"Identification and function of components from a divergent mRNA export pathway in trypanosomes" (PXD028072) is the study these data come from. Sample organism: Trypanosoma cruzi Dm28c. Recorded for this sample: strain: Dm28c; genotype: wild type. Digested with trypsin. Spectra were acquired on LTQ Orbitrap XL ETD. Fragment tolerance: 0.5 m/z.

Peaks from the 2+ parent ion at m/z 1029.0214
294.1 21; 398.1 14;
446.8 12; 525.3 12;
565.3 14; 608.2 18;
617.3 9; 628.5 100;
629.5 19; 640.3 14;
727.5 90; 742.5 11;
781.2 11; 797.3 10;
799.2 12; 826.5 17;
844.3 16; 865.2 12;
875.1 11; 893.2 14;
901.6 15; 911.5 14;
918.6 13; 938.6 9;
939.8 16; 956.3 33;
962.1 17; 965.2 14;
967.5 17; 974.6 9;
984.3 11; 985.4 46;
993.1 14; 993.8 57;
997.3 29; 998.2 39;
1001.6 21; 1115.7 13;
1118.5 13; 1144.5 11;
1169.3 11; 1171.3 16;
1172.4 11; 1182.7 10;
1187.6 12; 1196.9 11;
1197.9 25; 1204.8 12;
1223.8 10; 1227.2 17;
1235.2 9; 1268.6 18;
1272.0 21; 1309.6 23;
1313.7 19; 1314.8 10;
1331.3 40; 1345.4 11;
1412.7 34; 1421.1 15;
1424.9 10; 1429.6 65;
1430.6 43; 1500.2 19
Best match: DGM(+15.99)WQNIDAALVVPGDLVK
Match probability: 90%
Modified residues: oxidation on M3 | Error: -0.8 ppm | Matched intensity: 37% | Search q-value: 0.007 | Protein: Plasma membrane ATPase (TCDM_05654, V5BDL7) | Stretches of unproven order: D1-N6, D8-A10, P14-K19
Peak annotations: b5-NH3 617.3 | y6 628.5 | y6 13C 629.5 | y7 727.5 | y8 826.5 | b7-NH3 844.3 | y9 939.8 | b10 1118.5 | y12 1196.9 | y13 1309.6 | b12-NH3 1313.7 | b12-NH3 13C 1314.8 | b13-NH3 1412.7 | b13 1429.6 | b13 13C 1430.6